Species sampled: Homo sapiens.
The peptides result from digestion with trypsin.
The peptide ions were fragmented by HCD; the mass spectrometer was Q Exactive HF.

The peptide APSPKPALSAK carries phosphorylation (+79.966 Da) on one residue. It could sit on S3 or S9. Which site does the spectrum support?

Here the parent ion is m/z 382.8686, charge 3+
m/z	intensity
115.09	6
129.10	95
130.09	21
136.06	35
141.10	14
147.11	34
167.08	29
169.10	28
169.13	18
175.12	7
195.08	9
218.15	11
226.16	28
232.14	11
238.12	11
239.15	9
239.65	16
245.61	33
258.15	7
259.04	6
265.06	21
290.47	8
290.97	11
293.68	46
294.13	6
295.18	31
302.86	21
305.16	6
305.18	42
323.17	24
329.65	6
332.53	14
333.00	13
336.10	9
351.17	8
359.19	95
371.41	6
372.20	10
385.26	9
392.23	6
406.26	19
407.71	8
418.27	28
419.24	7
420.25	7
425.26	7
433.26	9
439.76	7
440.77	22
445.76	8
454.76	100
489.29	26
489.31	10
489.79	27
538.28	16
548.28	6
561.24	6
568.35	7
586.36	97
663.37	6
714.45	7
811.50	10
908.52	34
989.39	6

Answer: S3 (APS[Phospho]PKPALSAK). Localization to S3 is in line with y6++ at 293.68, y3+ at 305.18 and y6+ at 586.36; localization to S9 is not.

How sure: high, 99%
Peak annotations: y1+ = 147.11, y2+ = 218.15, y3+ = 305.18, y4+ = 418.27, y5+ = 489.31, y6+ = 586.36, y6++ = 293.68, y7+ = 714.45, y8+ = 811.50, y8++ = 406.26, y10++ = 538.28, y10+++ = 359.19, b2+ = 169.10, b3+ = 336.10, b5+ = 561.24, b6++ = 329.65, y1-H2O+ = 129.10, y1-NH3+ = 130.09, y6-H2O+ = 568.35, y9-H3PO4++ = 440.77, y10-H3PO4++ = 489.29, b3-H3PO4+ = 238.12, b5-H3PO4++ = 232.14, a2+ = 141.10, y10-H3PO4++ 13C = 489.79